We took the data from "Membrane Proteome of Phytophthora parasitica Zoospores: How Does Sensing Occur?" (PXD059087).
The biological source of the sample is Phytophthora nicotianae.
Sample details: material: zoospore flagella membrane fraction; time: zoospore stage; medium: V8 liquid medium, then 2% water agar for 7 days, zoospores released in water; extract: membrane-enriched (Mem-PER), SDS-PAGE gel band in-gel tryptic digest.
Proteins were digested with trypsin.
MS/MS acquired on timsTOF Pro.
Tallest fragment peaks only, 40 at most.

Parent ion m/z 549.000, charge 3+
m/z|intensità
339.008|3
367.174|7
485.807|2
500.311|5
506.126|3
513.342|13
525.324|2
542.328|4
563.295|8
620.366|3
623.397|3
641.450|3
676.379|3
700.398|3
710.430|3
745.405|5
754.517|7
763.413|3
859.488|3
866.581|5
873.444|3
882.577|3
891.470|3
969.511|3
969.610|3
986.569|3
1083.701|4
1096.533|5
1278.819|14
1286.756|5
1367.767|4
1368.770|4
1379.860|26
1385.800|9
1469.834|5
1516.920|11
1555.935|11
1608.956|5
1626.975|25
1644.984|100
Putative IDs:
1) AGHTPVLSQLKPGVIK - 0.99
PTMs: none | Matched intensity: 71% | Backbone bonds with an ion: 10 of 15 | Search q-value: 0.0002 | Cleavage: one end was not made by the enzyme
Ion assignments: [(367.174, "b(4)"), (513.342, "y(5)"), (525.324, "y(15)(3+)"), (563.295, "b(6)"), (676.379, "b(7)"), (745.405, "b(8)-18"), (754.517, "y(7)"), (763.413, "b(8)"), (882.577, "y(8)"), (891.470, "b(9)"), (969.610, "y(9)"), (1278.819, "y(12)"), (1367.767, "b(14)-18"), (1368.770, "b(14)-17"), (1379.860, "y(13)"), (1385.800, "b(14)"), (1516.920, "y(14)"), (1555.935, "y(15)-18"), (1644.984, "precursor")]